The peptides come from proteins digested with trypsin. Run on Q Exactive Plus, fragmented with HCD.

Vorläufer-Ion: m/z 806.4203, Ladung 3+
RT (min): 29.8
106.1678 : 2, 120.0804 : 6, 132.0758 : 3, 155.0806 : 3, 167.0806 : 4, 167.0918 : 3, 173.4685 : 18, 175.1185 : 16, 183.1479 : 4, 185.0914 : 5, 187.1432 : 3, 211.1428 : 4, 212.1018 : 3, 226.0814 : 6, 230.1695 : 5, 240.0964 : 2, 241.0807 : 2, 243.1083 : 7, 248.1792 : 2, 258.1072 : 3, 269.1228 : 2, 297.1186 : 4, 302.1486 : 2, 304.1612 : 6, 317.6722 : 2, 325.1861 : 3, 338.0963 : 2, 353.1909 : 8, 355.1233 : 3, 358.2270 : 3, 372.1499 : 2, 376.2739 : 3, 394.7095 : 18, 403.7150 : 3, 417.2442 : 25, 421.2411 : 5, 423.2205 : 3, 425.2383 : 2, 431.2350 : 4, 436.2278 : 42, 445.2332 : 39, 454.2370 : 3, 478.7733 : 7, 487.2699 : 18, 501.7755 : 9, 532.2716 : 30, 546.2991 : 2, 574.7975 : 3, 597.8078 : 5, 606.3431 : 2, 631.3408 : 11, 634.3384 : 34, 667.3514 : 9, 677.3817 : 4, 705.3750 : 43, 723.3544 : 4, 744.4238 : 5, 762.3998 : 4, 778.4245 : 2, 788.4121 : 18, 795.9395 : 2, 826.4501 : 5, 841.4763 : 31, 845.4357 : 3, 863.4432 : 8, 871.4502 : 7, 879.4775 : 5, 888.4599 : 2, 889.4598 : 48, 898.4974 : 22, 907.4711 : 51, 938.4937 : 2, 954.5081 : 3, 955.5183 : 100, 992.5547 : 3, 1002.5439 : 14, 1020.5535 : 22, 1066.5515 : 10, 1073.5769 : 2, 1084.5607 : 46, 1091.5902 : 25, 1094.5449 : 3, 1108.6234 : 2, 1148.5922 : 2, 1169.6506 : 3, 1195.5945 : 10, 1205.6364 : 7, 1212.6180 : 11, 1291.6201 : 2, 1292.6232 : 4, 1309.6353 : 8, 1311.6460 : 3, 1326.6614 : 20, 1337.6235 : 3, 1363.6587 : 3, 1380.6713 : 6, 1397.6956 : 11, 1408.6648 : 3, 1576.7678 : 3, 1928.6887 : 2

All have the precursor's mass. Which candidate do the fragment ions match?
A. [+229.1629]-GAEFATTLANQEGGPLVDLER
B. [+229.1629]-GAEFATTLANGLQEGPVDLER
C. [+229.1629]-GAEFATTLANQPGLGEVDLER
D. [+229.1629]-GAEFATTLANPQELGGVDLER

Candidate A, [+229.1629]-GAEFATTLANQEGGPLVDLER. Match counts for b and y ions: 23 for A, 16 for B, 17 for C and 16 for D.

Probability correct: 99%
Peak labels:
  120.0804 Imm-F
  155.0806 int GP
  175.1185 y1
  183.1479 int PL-CO
  211.1428 int PL
  212.1018 int GGP
  230.1695 whole tag
  240.0964 int QE-H2O
  243.1083 int NQ
  258.1072 int QE
  304.1612 y2
  325.1861 int GGPL
  358.2270 b2
  372.1499 int NQE
  417.2442 y3
  421.2411 y7 2+
  425.2383 int PLVD
  487.2699 b3
  532.2716 y4
  597.8078 y11-H2O 2+
  606.3431 a4
  631.3408 y5
  634.3384 b4
  677.3817 a5
  705.3750 b5
  744.4238 y6
  788.4121 b6-H2O
  841.4763 y7
  879.4775 a7
  889.4598 b7-H2O
  898.4974 y8
  907.4711 b7
  938.4937 y9-NH3
  955.5183 y9
  992.5547 a8
  1002.5439 b8-H2O
  1020.5535 b8
  1066.5515 y10-H2O
  1073.5769 b9-H2O
  1084.5607 y10
  1091.5902 b9
  1195.5945 y11-NH3
  1205.6364 b10
  1212.6180 y11
  1309.6353 y12-NH3
  1326.6614 y12
  1380.6713 y13-NH3
  1397.6956 y13
  1576.7678 b14